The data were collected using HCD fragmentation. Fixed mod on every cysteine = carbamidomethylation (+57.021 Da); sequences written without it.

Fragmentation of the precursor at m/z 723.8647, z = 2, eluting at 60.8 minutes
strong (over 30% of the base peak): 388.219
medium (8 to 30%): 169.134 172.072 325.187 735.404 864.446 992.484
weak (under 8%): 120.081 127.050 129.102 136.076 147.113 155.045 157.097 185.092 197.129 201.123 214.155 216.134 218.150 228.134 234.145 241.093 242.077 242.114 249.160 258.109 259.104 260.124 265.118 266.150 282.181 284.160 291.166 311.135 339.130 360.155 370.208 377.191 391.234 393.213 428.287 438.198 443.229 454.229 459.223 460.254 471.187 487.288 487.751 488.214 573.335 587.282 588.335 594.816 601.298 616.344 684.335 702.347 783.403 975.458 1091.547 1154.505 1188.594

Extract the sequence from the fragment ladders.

Precursor m/z = 723.8647, charge = 2+, neutral mass = 1445.715 Da.

y ions: C-terminus first, starting mass water plus a proton (19.018):
y1 147.113: +128.095 = K
y2 234.145: +87.032 = S
y3 291.166: +57.021 = G
y4 388.219: +97.053 = P
y5 487.288: +99.069 = V
y6 588.335: +101.047 = T
y7 735.404: +147.069 = F
y8 864.446: +129.042 = E
Difference between MH+ and the last y ion: 582.28 = a stretch that the mass alone does not identify

The b ions, taken from the N-terminus, build up from a proton (1.007):
b2 172.072: +171.065 = a mass that would fit G + N
b3 259.104: +87.032 = S

The complement of y 864.446 lies 324.18 from b 259.104: a stretch that the mass alone does not identify

So far the sequence reads [171.065 Da]S[324.18 Da]EFTVPGSK, with masses in place of the unread parts.

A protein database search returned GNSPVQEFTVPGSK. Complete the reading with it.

GN accounts for the 171.065 gap (calc. 171.064).
PVQ accounts for the 324.18 gap (calc. 324.180).
Whole peptide: calculated 1445.715 Da, measured 1445.715.

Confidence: confident, 99%
Fragment assignments: 120.081 (immonium F), 129.102 (y1-H2O), 147.113 (y1), 155.045 (b2-NH3), 157.097 (SP-CO internal), 169.134 (PV-CO internal), 172.072 (b2), 185.092 (SP internal), 197.129 (PV internal), 201.123 (TV internal), 216.134 (y2-H2O), 228.134 (VQ internal), 234.145 (y2), 241.093 (b3-H2O), 242.077 (b3-NH3), 242.114 (PGS internal), 258.109 (QE internal), 259.104 (b3), 266.150 (SPV-H2O internal), 284.160 (SPV internal), 291.166 (y3), 325.187 (PVQ internal), 339.130 (b4-NH3), 370.208 (y4-H2O), 388.219 (y4), 438.198 (b5-NH3), 454.229 (PVQE internal), 487.288 (y5), 487.751 (y9-H2O 2+), 588.335 (y6), 594.816 (y11 2+), 601.298 (PVQEF internal), 702.347 (PVQEFT internal), 735.404 (y7), 864.446 (y8)